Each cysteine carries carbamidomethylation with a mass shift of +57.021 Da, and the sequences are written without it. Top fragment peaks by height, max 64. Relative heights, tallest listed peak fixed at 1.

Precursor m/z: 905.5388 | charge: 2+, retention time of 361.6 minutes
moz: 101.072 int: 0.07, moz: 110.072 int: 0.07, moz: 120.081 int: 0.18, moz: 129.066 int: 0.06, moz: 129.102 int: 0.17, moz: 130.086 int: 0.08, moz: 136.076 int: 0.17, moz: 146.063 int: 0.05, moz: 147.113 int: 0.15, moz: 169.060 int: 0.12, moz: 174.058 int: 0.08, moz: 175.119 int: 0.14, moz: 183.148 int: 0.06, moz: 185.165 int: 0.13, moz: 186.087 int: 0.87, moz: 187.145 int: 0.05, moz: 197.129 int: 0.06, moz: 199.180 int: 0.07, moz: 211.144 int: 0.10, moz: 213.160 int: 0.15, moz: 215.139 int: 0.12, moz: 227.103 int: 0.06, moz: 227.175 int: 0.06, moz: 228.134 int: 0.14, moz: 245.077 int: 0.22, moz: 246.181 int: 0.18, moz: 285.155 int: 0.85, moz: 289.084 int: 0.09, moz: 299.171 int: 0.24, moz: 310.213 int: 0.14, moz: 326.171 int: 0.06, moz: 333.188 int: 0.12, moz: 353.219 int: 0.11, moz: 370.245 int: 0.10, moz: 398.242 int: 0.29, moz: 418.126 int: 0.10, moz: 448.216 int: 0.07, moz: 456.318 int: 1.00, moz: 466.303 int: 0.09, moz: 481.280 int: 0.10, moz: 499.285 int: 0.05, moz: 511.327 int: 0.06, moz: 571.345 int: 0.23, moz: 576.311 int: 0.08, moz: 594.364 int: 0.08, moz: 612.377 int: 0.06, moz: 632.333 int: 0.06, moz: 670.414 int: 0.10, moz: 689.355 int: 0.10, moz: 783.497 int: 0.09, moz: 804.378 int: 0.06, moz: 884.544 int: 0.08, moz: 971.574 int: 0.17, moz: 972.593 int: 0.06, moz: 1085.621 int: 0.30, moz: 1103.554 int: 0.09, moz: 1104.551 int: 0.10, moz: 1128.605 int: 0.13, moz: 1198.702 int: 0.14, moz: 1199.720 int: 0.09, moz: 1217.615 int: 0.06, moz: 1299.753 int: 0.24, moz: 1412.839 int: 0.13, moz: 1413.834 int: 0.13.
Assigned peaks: {"101.07": "imm. Q", "129.10": "y1-H2O", "130.09": "y1-NH3", "147.11": "y1", "169.06": "b2-NH3", "183.15": "int PI-CO", "185.17": "int VI-CO", "186.09": "b2", "187.15": "int LT-CO", "197.13": "int LT-H2O", "199.18": "int IL-CO", "211.14": "int PI", "213.16": "int VI", "215.14": "int LT", "227.18": "int IL", "228.13": "int QV", "246.18": "y2", "285.16": "b3", "310.21": "int PIV", "326.17": "int DPI", "370.25": "a4", "398.24": "b4", "456.32": "y4", "511.33": "b5", "571.35": "y5", "594.36": "b6-H2O", "612.38": "b6", "670.41": "y6", "783.50": "y7", "884.54": "y8", "971.57": "y9", "1085.62": "y10", "1198.70": "y11", "1299.75": "y12", "1412.84": "y13", "1413.83": "y13 M+1"}
Call: GQVILTLNSTLVDPIVK
Estimated probability: 0.99
Modified residues: none; Formula: C82H144N20O25; Precursor mass error: +1.0 ppm; Intensity explained: 71%; Cleavages seen: 14 of 16; Precursor neutral mass: 1809.063 Da; Order not shown by the fragments: G1-Q2, P14-I15

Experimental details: Organism: Homo sapiens. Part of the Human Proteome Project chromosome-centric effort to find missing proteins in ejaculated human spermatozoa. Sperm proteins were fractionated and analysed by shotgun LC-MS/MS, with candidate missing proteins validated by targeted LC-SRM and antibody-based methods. The proteins underwent trypsin digestion. Note that fragmentation was by HCD.